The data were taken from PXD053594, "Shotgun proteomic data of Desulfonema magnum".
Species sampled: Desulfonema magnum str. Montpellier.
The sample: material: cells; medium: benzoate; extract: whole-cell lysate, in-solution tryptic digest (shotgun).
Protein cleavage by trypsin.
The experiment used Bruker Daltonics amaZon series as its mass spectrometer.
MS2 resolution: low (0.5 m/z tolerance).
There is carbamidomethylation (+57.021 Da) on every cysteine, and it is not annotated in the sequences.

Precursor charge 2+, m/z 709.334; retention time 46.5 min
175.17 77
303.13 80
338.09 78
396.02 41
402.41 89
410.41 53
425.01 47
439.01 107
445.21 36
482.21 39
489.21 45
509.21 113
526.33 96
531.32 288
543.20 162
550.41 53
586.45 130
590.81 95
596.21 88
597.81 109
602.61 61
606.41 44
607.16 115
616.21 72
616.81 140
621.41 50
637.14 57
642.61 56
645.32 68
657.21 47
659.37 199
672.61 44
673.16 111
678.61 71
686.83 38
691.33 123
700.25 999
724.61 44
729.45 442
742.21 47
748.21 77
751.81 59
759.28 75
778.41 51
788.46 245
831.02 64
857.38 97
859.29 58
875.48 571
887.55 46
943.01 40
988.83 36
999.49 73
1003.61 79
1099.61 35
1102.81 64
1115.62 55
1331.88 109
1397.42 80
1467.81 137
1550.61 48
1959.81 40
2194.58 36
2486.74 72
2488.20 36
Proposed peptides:
  VSENLSEQEVQR [very high, 99%]
PTMs: none
Formula: C57H96N18O24
Share of listed intensity explained: 47%
Bond coverage: 8 of 11
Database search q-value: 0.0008
From protein: von Willebrand factor A-like domain-containing protein (dnm_082770, A0A975GSL8)
Taxon: Desulfonema magnum
Measured neutral mass: 1416.653 Da
Residues whose order the peaks leave open: V1-S2, E3-L5
Peaks accounted for:
mz,ion
175.17,y1
303.13,y2
402.41,y3
531.32,y4
659.37,y5
788.46,y6
875.48,y7
616.21,y10^2
543.20,b5
759.28,b7
887.55,b8
1115.62,b10
857.38,y7-H2O
526.33,b5-NH3
742.21,b7-NH3
999.49,b9-NH3
700.25,parent-H2O^2